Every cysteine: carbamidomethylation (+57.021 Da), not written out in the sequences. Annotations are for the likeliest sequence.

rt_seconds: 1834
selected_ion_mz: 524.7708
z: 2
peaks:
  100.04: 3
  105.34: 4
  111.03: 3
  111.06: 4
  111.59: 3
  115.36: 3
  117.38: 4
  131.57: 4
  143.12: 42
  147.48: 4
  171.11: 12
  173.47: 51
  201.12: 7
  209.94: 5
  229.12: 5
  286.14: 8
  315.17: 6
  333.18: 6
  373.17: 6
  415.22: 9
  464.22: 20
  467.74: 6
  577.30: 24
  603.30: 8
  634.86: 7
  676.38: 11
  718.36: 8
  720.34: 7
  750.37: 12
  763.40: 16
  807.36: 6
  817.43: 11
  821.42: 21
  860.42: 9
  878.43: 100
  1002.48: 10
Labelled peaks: 143.12 (a2), 171.11 (b2), 286.14 (b3), 315.17 (y3-18), 333.18 (y3), 373.17 (b4), 415.22 (int DSVL), 464.22 (y4), 577.30 (y5), 676.38 (y6), 763.40 (y7), 860.42 (y8-18), 878.43 (y8)
Proposed peptide: AVDSVLMEGK
Certainty: 0.99
Modifications: none; Chemical formula: C44H77N11O16S; Monoisotopic mass: 1047.5270 Da; Precursor mass error: +0.0 ppm; Cleavages seen: 6 of 9; Source protein: homoisocitrate dehydrogenase (lys12, B6JVT5); Observed mass: 1047.527 Da

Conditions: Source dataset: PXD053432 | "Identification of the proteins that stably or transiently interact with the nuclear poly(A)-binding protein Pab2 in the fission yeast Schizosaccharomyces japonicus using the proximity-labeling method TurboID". Species: Schizosaccharomyces japonicus. Cells lysed in RIPA buffer; biotinylated proteins captured on streptavidin beads, trypsin-digested, desalted on SOLAµ plates; label-free nanoLC-MS/MS (Easy-nLC 1200, 60-min C18 gradient) on Orbitrap Fusion; MaxQuant search. The sample: material: vegetative cells; genotype: Pab2-TurboID fusion; treatment: bait: Pab2-TurboID proximity labeling; extract: streptavidin enrichment of biotinylated proteins. The peptides come from proteins digested with trypsin. MS2 spectra: HCD, acquired on Orbitrap Fusion.